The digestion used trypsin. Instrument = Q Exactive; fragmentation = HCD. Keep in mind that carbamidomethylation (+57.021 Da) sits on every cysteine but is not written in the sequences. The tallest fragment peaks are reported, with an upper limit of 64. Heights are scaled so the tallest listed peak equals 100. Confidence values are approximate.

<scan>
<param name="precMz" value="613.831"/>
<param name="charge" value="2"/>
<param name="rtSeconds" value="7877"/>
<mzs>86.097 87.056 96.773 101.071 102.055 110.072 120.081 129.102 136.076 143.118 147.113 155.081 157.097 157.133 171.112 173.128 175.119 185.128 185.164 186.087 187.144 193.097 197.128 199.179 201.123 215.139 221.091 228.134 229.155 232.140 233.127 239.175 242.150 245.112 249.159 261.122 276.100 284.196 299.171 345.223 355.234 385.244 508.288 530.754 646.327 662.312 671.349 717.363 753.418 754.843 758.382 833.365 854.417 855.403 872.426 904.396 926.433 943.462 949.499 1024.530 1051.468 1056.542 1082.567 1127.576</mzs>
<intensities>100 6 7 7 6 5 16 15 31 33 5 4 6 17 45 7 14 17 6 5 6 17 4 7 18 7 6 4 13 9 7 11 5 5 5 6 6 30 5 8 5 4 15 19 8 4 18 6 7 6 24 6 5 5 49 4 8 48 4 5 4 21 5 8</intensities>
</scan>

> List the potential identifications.
VALANSYYLGR
Chance of being right: 0.99

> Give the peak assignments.
| m/z | ion |
|---|---|
| 175.119 | y1 +R |
| 232.140 | y2 +G |
| 345.223 | y3 +L |
| 508.288 | y4 +Y |
| 671.349 | y5 +Y |
| 758.382 | y6 +S |
| 872.426 | y7 +N |
| 943.462 | y8 +A |
| 1056.542 | y9 +L |
| 1127.576 | y10 +A |
| 171.112 | b2 +VA |
| 284.196 | b3 +L |
| 355.234 | b4 +A |
| 854.417 | y7-H2O |
| 855.403 | y7-NH3 |
| 926.433 | y8-NH3 |
| 143.118 | a2 |
| 157.133 | internal-AL-CO |
| 185.128 | internal-AL |
| 186.087 | internal-AN |
| 299.171 | internal-LAN |
| 86.097 | imm L/I |
| 87.056 | imm N |
| 136.076 | imm Y |

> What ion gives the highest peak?
m/z 86.097 is due to imm L/I, that is, the immonium ion of leucine or isoleucine.

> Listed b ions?
b2, b3 and b4.

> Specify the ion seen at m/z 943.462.
The identity of the m/z 943.462 peak is y8: the last 8 residues (ANSYYLGR), charge 1+.